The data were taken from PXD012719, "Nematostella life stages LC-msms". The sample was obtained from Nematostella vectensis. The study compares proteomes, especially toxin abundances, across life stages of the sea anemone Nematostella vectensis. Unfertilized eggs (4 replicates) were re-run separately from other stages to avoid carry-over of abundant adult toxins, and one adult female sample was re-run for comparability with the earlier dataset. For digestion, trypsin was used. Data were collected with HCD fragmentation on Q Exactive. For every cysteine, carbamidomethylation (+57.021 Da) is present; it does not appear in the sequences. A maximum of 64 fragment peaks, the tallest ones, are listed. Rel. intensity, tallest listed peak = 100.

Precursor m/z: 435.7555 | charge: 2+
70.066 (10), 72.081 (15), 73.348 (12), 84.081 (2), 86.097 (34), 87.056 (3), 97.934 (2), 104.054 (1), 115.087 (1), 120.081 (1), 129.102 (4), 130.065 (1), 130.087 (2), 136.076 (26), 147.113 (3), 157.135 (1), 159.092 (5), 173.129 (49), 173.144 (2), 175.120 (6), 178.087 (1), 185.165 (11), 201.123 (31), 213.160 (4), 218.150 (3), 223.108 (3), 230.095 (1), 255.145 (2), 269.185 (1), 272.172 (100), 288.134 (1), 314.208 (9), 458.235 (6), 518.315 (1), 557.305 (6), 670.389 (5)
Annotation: 70.07 Imm-P, 72.08 Imm-V, 86.10 Imm-L/I, 173.13 a2, 175.12 y1, 185.17 int(LV-CO), 201.12 b2, 213.16 int(LV), 255.15 y2-NH3, 272.17 y2, 314.21 b3, 458.24 y4, 557.31 y5, 670.39 y6
Ranking:
1. SLLVADPR (secure, 99%)
Bonds covered: 5 of 7 | Protein match: Small ribosomal subunit protein uS9 (NEMVEDRAFT_v1g245162, A7SGN4) | Protein's organism: Nematostella vectensis